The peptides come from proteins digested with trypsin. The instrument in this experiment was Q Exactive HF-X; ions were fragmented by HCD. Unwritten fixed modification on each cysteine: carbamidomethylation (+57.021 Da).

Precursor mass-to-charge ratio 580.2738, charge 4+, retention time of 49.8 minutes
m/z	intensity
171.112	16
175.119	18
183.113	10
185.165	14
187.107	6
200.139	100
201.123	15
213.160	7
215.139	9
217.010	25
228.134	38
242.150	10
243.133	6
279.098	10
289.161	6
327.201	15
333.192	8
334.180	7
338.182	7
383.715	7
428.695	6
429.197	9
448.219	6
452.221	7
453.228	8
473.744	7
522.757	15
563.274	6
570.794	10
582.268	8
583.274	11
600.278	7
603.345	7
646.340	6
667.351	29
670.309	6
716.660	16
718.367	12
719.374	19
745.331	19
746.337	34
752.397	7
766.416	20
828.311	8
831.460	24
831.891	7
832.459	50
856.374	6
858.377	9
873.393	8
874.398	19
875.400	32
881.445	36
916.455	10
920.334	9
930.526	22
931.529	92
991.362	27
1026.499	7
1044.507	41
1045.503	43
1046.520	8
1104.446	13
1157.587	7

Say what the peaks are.
m/z 175.119: y1 +R
m/z 338.182: y2 +Y
m/z 667.351: y5 +SNK
m/z 766.416: y6 +V
m/z 383.715: y6^2
m/z 881.445: y7 +D
m/z 1044.507: y8 +Y
m/z 522.757: y8^2
m/z 1157.587: y9 +I
m/z 600.278: y16^3
m/z 716.660: y19^3 +YGE
m/z 171.112: b2 +GL
m/z 334.180: b3 +Y
m/z 1026.499: y8-18
m/z 242.150: internal GAI
m/z 1045.503: y8 iso1

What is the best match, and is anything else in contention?
GLYGEHSDSSGAIYDVSNKYR, almost certain